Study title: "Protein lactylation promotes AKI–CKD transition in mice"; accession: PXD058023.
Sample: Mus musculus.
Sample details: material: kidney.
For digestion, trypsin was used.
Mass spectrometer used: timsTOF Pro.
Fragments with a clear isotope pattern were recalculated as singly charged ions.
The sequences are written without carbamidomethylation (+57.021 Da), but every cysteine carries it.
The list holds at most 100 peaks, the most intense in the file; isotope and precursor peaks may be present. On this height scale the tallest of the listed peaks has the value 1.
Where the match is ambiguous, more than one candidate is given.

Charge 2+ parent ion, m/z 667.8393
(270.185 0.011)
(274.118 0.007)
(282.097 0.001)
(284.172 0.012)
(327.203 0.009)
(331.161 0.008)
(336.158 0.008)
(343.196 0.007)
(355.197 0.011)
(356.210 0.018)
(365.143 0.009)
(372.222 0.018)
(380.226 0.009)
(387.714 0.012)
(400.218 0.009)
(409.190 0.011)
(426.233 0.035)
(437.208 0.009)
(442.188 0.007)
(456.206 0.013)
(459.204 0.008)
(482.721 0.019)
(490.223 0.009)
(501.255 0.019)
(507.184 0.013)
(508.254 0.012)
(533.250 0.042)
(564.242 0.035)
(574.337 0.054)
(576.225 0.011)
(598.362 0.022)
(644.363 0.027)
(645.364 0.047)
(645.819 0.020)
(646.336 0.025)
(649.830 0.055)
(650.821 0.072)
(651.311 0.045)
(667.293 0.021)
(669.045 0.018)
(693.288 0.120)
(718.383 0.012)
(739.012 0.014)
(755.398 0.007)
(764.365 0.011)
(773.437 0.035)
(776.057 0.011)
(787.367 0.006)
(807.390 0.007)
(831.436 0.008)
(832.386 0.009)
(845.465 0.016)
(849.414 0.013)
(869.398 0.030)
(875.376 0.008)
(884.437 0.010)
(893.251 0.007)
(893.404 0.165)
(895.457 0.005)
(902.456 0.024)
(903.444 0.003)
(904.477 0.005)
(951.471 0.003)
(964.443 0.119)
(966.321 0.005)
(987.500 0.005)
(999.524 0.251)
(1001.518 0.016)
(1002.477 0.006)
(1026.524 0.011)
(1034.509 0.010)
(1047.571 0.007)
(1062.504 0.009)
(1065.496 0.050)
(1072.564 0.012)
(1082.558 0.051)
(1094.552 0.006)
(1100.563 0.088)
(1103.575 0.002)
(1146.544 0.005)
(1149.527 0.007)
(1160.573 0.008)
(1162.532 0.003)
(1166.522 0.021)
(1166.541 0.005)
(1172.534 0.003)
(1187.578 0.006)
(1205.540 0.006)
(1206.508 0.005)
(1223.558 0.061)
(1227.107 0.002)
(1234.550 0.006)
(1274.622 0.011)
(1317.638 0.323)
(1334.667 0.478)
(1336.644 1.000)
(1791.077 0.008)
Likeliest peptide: FSTPEQAAK[hydroxyisobutyryl]NR (probable)
Modified residues: hydroxyisobutyrylation on K9
Theoretical neutral mass: 1333.6626 Da
Precursor error: +1.1 ppm
Matched intensity: 27%
Cleavages seen: 9 of 10
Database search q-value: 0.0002
Protein: Heterogeneous nuclear ribonucleoprotein L (Hnrnpl, Q8R081)
Residues: 482-492
Taxon: Mus musculus
Residues the ladder does not order: K9-N10
Explained peaks:
336.158 b3
574.337 y4
645.364 y5
773.437 y6
832.386 b8
902.456 y7
999.524 y8
1082.558 y9-H2O
1100.563 y9
1160.573 b10
1187.578 y10
1334.667 prec